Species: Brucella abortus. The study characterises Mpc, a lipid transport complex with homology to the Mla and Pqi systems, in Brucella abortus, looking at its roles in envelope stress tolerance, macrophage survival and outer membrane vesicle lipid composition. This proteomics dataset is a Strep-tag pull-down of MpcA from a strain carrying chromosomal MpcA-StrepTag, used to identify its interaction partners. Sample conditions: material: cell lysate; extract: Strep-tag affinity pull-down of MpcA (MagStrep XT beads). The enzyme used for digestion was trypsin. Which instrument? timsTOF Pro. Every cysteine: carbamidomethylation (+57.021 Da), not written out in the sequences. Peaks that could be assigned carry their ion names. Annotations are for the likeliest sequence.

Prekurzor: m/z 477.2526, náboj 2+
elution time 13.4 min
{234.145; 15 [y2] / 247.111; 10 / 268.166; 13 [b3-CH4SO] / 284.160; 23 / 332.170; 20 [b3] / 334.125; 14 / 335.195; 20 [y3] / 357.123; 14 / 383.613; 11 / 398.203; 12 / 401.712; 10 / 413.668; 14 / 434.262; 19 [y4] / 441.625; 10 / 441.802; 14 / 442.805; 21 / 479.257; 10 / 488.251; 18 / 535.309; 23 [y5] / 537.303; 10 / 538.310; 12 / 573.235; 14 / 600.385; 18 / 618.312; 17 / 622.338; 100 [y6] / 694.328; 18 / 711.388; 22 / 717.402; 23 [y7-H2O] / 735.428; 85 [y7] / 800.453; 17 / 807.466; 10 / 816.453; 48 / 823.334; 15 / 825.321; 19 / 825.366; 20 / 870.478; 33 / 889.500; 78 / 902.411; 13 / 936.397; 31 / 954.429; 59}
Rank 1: M(ox)ALSTVTSK
Est. probability: 0.99
Chemical formula: C39H72N10O15S
Intensity explained: 33%
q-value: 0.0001
Neutral mass: 952.491 Da
Stretches of unproven order: M1-A2, S8-K9